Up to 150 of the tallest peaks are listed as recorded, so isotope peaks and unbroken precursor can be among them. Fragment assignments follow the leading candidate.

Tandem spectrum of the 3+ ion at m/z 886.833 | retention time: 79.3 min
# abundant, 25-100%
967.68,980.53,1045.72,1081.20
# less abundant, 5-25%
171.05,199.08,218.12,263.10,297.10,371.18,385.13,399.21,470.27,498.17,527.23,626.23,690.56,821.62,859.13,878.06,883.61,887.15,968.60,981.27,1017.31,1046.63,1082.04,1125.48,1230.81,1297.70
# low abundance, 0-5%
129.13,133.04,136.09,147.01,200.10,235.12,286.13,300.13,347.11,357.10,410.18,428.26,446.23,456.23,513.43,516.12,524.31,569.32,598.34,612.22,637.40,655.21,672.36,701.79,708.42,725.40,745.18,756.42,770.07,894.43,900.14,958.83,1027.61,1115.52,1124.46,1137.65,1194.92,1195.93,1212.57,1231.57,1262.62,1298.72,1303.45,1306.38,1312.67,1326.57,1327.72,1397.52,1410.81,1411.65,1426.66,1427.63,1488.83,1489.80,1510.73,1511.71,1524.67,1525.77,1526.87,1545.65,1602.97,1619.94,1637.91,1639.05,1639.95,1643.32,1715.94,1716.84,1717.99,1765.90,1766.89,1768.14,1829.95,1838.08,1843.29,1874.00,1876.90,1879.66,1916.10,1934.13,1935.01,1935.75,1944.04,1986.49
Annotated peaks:
| m/z | ion |
|---|---|
| 147.01 | y1 +K |
| 218.12 | y2 +A |
| 446.23 | y4 +LD |
| 1297.70 | y11 |
| 1410.81 | y12 +I |
| 1524.67 | y13 +N |
| 1637.91 | y14 +I |
| 1765.90 | y15 +Q |
| 883.61 | y15++ |
| 967.68 | y17++ +PA |
| 1045.72 | y19++ +GV |
| 1081.20 | y20++ +A |
| 1137.65 | y21++ +I |
| 1230.81 | y23++ +AD |
| 199.08 | b2 +VV |
| 385.13 | b4 +AD |
| 498.17 | b5 +I |
| 569.32 | b6 +A |
| 626.23 | b7 +G |
| 725.40 | b8 +V |
| 129.13 | y1-H2O |
| 428.26 | y4-H2O |
| 980.53 | y8-H2O |
| 171.05 | a2 |
| 357.10 | a4 |
| 470.27 | a5 |
| 598.34 | a7 |
| 1298.72 | y11 isotope |
| 1411.65 | y12 isotope |
| 1525.77 | y13 isotope |
| 1639.05 | y14 isotope |
| 1766.89 | y15 isotope |
Putative IDs:
- VVADIAGVPAQINIAEVRK(+42.01)PELDAK - likely
Measured neutral mass: 2657.477 Da

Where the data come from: Digestion was done with trypsin. Setup: Orbitrap Fusion, HCD. The fragment scans are low resolution (about ±0.5 m/z).